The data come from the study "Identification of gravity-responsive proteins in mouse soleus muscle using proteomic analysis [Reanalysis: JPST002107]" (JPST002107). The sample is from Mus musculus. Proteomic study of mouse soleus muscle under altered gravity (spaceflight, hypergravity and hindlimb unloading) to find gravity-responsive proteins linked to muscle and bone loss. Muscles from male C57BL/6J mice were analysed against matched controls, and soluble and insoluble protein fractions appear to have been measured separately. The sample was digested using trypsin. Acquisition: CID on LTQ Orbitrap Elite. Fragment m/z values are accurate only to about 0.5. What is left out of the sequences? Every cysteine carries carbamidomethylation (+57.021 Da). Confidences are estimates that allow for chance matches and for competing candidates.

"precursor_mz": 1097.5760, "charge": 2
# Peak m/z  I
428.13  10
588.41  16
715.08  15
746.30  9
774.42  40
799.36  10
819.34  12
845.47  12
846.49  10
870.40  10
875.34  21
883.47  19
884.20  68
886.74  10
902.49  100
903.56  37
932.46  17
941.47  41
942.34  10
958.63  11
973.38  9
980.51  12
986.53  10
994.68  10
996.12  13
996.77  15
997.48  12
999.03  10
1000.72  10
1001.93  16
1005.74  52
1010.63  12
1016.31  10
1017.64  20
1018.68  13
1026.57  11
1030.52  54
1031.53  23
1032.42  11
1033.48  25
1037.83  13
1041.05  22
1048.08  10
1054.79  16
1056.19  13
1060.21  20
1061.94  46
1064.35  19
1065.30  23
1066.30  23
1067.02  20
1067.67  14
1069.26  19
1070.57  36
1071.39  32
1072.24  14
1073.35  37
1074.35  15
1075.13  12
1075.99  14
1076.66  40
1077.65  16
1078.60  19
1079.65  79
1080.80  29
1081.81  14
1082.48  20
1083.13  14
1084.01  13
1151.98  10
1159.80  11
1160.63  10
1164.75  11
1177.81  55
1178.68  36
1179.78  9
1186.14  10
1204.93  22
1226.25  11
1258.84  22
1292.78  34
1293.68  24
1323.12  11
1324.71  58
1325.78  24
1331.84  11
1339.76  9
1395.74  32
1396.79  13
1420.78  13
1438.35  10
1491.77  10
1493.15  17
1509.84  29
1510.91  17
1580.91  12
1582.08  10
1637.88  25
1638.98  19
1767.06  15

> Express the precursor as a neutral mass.
It comes to 2193.137 Da, via (m/z − 1.00728) × 2.

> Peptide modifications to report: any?
Negative.

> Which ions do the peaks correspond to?
y5 (588.41) | y6 (774.42) | y7 (845.47) | y8 (902.49) | y9 (1030.52) | y10 (1177.81) | y11 (1324.71) | y12 (1395.74) | y13 (1509.84) | y14 (1580.91) | y15 (1637.88) | y16++ (884.20) | y17++ (941.47) | y18++ (1005.74) | y19++ (1041.05) | b4 (428.13) | b8 (799.36) | b9 (870.40) | b10 (1017.64) | b12 (1292.78) | b14 (1420.78) | y13-H2O (1491.77) | y8 iso1 (903.56) | b10 iso1 (1018.68) | y9 iso1 (1031.53) | y10 iso1 (1178.68) | b12 iso1 (1293.68) | y11 iso1 (1325.78) | y12 iso1 (1396.79) | y13 iso1 (1510.91) | y14 iso1 (1582.08) | y15 iso1 (1638.98)

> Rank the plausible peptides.
IAKDEGANAFFKGAWSNVLR (secure, 99%)

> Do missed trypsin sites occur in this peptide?
Number missed: 2, directly after K3 and K12.

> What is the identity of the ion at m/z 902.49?
The signal at m/z 902.49 is annotated y8: the last 8 residues (GAWSNVLR), charge 1+.